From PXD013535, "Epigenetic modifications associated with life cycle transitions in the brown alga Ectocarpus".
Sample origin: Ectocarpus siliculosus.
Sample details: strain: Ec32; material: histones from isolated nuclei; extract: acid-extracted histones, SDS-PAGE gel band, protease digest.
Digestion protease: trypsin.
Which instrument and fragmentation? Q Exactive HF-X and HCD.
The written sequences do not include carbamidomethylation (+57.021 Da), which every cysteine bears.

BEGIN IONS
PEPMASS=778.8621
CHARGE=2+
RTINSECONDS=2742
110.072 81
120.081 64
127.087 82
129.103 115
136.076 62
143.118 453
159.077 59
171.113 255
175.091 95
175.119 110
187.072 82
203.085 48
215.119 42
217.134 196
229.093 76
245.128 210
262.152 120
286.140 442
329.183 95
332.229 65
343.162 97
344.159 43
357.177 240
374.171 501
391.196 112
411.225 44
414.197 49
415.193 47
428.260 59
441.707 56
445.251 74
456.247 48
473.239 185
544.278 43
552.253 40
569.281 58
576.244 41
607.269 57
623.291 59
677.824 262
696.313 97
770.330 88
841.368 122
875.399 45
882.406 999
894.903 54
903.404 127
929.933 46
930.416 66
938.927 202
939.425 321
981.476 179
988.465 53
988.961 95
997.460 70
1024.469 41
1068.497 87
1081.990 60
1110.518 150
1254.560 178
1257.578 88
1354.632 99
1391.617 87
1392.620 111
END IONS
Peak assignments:
* 175.119 = y1
* 569.281 = y4
* 882.406 = y7
* 441.707 = y7++
* 981.476 = y8
* 1110.518 = y9
* 1257.578 = y10
* 1354.632 = y11
* 677.824 = y11++
* 203.085 = b2
* 576.244 = b5
* 415.193 = y3-NH3
* 552.253 = y4-NH3
* 175.091 = a2
* 374.171 = PFE internal
* 473.239 = PFEV internal
* 110.072 = imm H
* 120.081 = imm F
What it could be:
  AMPFEVPSEHQER (confidence 0.99)
Molecular formula: C67H101N19O22S | Theoretical neutral mass: 1555.7089 Da | Explained intensity: 37% | Cleavages seen: 7 of 12 | Protein match: Cytochrome c oxidase subunit Vb (COX5b, D8LFS3) | Observed mass: 1555.710 Da | Order not shown by the fragments: A1-M2, P7-E9, H10-E12
Apparently also in the isolation window: GIDAVAGTNAAHGEAGVAYTDESR, 3+, precursor 778.03. Ions: b2 171.113, y2 262.152, b3 286.140, b4 357.177, y3 391.196, b5 456.247, y5 607.269, y6 770.330, y7 841.368, y9 997.460, y10 1068.497, y12 1254.560, y13 1391.617